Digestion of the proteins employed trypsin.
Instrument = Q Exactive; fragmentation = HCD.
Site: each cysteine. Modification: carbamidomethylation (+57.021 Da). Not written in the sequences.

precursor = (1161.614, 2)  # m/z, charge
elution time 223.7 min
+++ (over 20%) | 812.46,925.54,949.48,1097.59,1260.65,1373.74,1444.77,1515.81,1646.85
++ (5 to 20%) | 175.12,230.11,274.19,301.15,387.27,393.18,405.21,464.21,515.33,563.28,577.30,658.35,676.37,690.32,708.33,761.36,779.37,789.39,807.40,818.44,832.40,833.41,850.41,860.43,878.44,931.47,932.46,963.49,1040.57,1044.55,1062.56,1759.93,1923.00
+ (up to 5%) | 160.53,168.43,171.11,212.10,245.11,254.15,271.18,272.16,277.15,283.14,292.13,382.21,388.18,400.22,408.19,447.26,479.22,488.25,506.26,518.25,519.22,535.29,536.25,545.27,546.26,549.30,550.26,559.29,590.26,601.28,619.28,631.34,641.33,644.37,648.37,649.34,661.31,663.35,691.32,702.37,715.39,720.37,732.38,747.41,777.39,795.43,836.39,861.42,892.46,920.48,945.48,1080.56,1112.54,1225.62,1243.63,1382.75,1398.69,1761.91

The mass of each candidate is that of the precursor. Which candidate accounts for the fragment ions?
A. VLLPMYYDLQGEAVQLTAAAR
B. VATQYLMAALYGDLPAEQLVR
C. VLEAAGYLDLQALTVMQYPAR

Which one? B, VATQYLMAALYGDLPAEQLVR. Series b and y, matched ions: 1 for A, 27 for B and 2 for C.

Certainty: 99%
Ion assignments: 171.11 -> b2, 175.12 -> y1, 212.10 -> internal TQ-H2O, 230.11 -> internal TQ, 254.15 -> b3-H2O, 272.16 -> b3, 274.19 -> y2, 277.15 -> internal YL, 283.14 -> internal ATQ-H2O, 292.13 -> internal QY, 301.15 -> internal ATQ, 382.21 -> b4-H2O, 387.27 -> y3, 393.18 -> internal TQY, 400.22 -> b4, 405.21 -> internal QYL, 408.19 -> internal YLM, 464.21 -> internal ATQY, 506.26 -> internal TQYL, 515.33 -> y4, 535.29 -> a5, 536.25 -> internal QYLM, 545.27 -> b5-H2O, 546.26 -> b5-NH3, 549.30 -> y10^2, 563.28 -> b5, 644.37 -> y5, 648.37 -> a6, 658.35 -> b6-H2O, 676.37 -> b6, 789.39 -> b7-H2O, 795.43 -> y7-NH3, 807.40 -> b7, 812.46 -> y7, 860.43 -> b8-H2O, 861.42 -> b8-NH3, 878.44 -> b8, 925.54 -> y8, 931.47 -> b9-H2O, 949.48 -> b9, 1040.57 -> y9, 1044.55 -> b10-H2O, 1062.56 -> b10, 1080.56 -> y10-NH3, 1097.59 -> y10, 1225.62 -> b11, 1243.63 -> y11-NH3, 1260.65 -> y11, 1373.74 -> y12, 1444.77 -> y13, 1515.81 -> y14, 1646.85 -> y15, 1759.93 -> y16, 1923.00 -> y17